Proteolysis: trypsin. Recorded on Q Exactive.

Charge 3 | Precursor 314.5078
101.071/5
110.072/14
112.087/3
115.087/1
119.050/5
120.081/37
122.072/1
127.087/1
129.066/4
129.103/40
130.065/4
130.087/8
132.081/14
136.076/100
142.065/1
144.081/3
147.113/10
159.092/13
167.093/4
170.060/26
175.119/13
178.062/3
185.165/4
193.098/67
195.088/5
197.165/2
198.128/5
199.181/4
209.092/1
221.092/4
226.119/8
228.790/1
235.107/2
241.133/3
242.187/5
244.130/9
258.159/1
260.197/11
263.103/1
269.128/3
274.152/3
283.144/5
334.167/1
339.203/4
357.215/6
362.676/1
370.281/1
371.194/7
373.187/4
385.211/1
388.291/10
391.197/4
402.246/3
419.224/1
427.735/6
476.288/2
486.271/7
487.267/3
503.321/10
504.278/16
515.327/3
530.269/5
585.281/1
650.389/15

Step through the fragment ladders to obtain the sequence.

For precursor m/z 314.5078 and charge 3+: neutral mass 940.502 Da.

y ions, from the C-terminus, starting at water plus a proton (19.018):
y1 147.113: +128.095 = K
y2 260.197: +113.084 = L/I
y3 388.291: +128.094 = K
y4 503.321: +115.030 = D
y5 650.389: +147.068 = F
Subtracting the last y ion from MH+: 291.12 = a gap (could be Q + Y, in either order)

Together the steps give <gap 291.12>FDKLK, with each open stretch written as its mass. Leu and Ile weigh the same, so both are written L.

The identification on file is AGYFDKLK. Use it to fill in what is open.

- AGY: calculated 291.122, observed 291.12
Total: 940.502 Da calculated, 940.502 Da from the precursor.

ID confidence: confident
Fragment ions:
- 136.076: immonium Y
- 129.103: y(1)-H2O
- 120.081: immonium F
- 650.389: y(5)
- 260.197: y(2)
- 388.291: y(3)
- 503.321: y(4)
- 147.113: y(1)
- 130.087: y(1)-NH3
- 357.215: int. DKL
- 242.187: y(2)-H2O
- 101.071: a(2)
- 391.197: int. FDK
- 129.066: b(2)
- 370.281: y(3)-H2O